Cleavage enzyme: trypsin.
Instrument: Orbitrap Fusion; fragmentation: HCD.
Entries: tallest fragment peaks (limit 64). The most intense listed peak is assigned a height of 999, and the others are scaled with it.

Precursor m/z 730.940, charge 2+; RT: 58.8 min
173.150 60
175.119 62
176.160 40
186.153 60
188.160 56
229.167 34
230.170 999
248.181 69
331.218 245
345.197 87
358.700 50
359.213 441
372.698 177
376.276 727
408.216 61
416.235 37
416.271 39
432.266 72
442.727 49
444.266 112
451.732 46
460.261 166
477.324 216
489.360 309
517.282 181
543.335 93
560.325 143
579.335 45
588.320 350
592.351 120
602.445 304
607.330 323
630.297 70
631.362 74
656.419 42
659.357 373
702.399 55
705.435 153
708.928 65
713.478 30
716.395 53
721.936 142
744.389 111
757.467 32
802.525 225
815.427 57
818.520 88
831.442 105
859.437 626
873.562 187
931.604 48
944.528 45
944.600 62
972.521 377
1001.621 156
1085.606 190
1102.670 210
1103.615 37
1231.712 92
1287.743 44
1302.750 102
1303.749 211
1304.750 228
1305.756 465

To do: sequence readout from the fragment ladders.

Precursor at m/z 730.940 and 2+, hence neutral mass 1459.865 Da.

The y ions, taken from the C-terminus, build up from water plus a proton (19.018):
y1 376.276: +357.258 = K(+229.16)
y2 489.360: +113.084 = L/I
y3 602.445: +113.085 = L/I
y5 802.525: +200.080 = a mass that would fit A + E, or C + P
y6 873.562: +71.037 = A
y7 944.600: +71.038 = A
y8 1001.621: +57.021 = G
y9 1102.670: +101.049 = T
From the end of the y ladder to the whole peptide (MH+): 358.20 = E with the terminal +229.16

b ladder (N-terminus first), start = proton (1.007):
b1 359.213: +358.206 = E with the terminal +229.16
b2 460.261: +101.048 = T
b3 517.282: +57.021 = G
b4 588.320: +71.038 = A
b5 659.357: +71.037 = A
b7 859.437: +200.080 = a mass that would fit A + E, or C + P
b8 972.521: +113.084 = L/I
b9 1085.606: +113.085 = L/I
Last b ion to MH+ minus water: 357.26 = K(+229.16)

Result: (tmt)-ETGAA<gap 200.080>LLK(tmt), incomplete where a mass is shown. Read L as L or I.

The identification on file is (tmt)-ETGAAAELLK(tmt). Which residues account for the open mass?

AE weighs 200.080, for the gap of 200.080.
Total: 1459.865 Da calculated, 1459.865 Da from the precursor.

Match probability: 99%
What each peak is: 230.170 [intact tag]; 331.218 [a1]; 359.213 [b1]; 376.276 [y1]; 432.266 [a2]; 460.261 [b2]; 489.360 [y2]; 517.282 [b3]; 560.325 [a4]; 588.320 [b4]; 602.445 [y3]; 631.362 [a5]; 659.357 [b5]; 713.478 [y4-18]; 721.936 [parent-18^2+]; 802.525 [y5]; 831.442 [a7]; 859.437 [b7]; 873.562 [y6]; 944.528 [a8]; 944.600 [y7]; 972.521 [b8]; 1001.621 [y8]; 1085.606 [b9]; 1102.670 [y9]
Likely co-fragmented peptide: (tmt)-DVYHASQNDLILDTK(tmt)/3 at m/z 730.73, with 444.266 [b2]; 477.324 [y2]; 592.351 [y3]; 607.330 [b3]; 705.435 [y4]; 744.389 [b4]; 815.427 [b5]; 818.520 [y5]; 931.604 [y6]